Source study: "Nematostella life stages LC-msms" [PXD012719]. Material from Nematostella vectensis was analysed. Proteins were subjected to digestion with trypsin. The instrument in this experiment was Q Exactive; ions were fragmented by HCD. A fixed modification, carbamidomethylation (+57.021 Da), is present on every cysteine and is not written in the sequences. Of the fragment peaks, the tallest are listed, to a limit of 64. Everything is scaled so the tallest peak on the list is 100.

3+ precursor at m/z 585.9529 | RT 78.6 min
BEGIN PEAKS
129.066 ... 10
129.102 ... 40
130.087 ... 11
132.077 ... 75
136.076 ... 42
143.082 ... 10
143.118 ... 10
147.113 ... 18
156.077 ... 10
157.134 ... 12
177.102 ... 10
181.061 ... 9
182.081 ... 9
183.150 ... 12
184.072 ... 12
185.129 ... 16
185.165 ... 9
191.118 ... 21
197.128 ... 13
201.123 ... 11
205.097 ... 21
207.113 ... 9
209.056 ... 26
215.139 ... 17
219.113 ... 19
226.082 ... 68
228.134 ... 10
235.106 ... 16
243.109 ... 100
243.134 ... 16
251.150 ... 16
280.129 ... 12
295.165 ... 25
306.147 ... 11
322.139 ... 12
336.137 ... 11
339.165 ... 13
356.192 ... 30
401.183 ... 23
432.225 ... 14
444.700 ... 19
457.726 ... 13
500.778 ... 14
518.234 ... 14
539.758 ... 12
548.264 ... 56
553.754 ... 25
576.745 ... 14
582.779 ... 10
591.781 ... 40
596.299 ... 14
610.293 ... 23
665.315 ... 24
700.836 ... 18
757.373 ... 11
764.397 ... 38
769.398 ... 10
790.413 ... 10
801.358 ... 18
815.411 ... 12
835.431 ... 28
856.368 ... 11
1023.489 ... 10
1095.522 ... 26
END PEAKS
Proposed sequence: NQLAFSPNDHTVHIY (high)
Formula: C79H114N22O24; Calculated monoisotopic mass: 1754.8376 Da; Precursor error: -0.4 ppm; Backbone bonds with an ion: 9 of 14; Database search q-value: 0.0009; From protein: Actin-related protein 2/3 complex subunit (NEMVEDRAFT_v1g236117, A7SZA7); Taxon: Nematostella vectensis; Precursor neutral mass: 1754.837 Da
Peak identities: 136.076 imm Y, 157.134 internal-LA-28, 182.081 y1, 185.129 internal-LA, 191.118 internal-AF-28, 201.123 internal-TV, 207.113 internal-FS-28, 219.113 internal-AF, 226.082 b2-17, 235.106 internal-FS, 243.109 b2, 251.150 internal-HI, 295.165 y2, 306.147 internal-AFS, 339.165 b3-17, 356.192 b3, 432.225 y3, 548.264 y9(2+), 553.754 b10-18(2+), 582.779 y10-18(2+), 591.781 y10(2+), 665.315 y11(2+), 700.836 y12(2+), 757.373 y13(2+), 769.398 y6, 1095.522 y9